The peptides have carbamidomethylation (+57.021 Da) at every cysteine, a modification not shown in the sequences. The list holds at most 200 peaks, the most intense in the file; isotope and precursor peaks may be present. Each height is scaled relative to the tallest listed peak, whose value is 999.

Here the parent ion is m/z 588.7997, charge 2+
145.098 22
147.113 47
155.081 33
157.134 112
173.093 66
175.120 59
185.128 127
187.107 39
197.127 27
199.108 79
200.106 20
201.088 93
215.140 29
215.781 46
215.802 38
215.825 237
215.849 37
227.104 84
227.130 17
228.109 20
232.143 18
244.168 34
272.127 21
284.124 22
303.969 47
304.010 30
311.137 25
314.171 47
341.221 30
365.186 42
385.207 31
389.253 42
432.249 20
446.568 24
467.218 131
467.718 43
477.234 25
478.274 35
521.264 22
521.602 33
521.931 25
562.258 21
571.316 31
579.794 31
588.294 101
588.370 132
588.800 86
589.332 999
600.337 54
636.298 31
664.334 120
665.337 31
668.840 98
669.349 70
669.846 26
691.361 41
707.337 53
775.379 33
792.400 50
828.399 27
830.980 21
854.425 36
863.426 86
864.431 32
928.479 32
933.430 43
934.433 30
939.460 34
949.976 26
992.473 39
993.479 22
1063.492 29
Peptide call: LAEAQGEIAM(ox)K
Estimated confidence: almost certain, 99%
Modifications: oxidation on M10 | Chemical formula: C49H85N13O18S | Precursor error: -0.7 ppm | Explained intensity: 25% | Bond coverage: 8 of 10 | From protein: Iron-sulfur cluster co-chaperone protein HscB (HSCB, A6QLM8) | Precursor neutral mass: 1175.585 Da
Assignments:
  147.113 y1+ +K
  365.186 y3+ +AM(ox)
  478.274 y4+ +I
  664.334 y6+ +GE
  792.400 y7+ +Q
  863.426 y8+ +A
  992.473 y9+ +E
  1063.492 y10+ +A
  185.128 b2+ +LA
  314.171 b3+ +E
  385.207 b4+ +A
  600.337 y6-CH4SO+
  775.379 y7-NH3+
  928.479 y9-CH4SO+
  157.134 a2+
  579.794 precursor-H2O++
  588.800 precursor++
  272.127 int(AEA)
  665.337 y6+ isotope
  864.431 y8+ isotope
  993.479 y9+ isotope

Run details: The sample comes from Bos taurus. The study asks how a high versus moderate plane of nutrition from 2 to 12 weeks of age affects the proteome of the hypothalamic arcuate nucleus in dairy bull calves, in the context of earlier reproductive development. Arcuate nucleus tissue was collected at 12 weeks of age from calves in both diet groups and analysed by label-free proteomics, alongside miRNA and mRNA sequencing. Conditions of this sample: material: hypothalamic arcuate nucleus. Digestion of the proteins employed trypsin. Fragmentation by HCD; spectra measured on Q Exactive HF.